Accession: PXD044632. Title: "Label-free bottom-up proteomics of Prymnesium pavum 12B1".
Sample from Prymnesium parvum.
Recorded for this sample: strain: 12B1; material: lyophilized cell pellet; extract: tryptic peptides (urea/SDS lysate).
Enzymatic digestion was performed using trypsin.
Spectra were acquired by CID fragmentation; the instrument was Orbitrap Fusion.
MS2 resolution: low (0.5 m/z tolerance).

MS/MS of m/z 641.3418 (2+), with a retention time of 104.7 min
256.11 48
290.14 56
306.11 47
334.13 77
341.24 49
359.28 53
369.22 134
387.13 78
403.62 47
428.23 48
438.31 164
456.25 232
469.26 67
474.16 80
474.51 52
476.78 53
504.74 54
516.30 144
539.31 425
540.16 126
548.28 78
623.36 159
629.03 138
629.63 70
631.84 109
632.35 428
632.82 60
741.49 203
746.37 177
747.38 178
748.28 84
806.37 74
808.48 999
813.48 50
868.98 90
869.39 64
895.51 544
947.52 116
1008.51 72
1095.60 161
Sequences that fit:
  VSSLSPIEFFR (confidence 99%)
Modifications: none | Formula: C60H92N14O17 | Error: -5.8 ppm | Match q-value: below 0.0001 | Protein: EF-hand domain-containing protein (AB1Y20_011141, A0AB34IL00) | Residues: 108-118 | Residues whose order the peaks leave open: V1-S2, P6-E8, F9-R11
Ion assignments: 808.48 [y6]; 895.51 [y7]; 632.35 [precursor-H2O++]; 539.31 [y9-H2O++]; 456.25 [b5-H2O]; 1095.60 [y9]; 369.22 [b4-H2O]; 474.16 [b5]; 387.13 [b4]; 548.28 [y9++]; 1008.51 [y8]; 469.26 [y3]; 504.74 [y8++]; 359.28 [a4]; 813.48 [b8]; 256.11 [b3-H2O]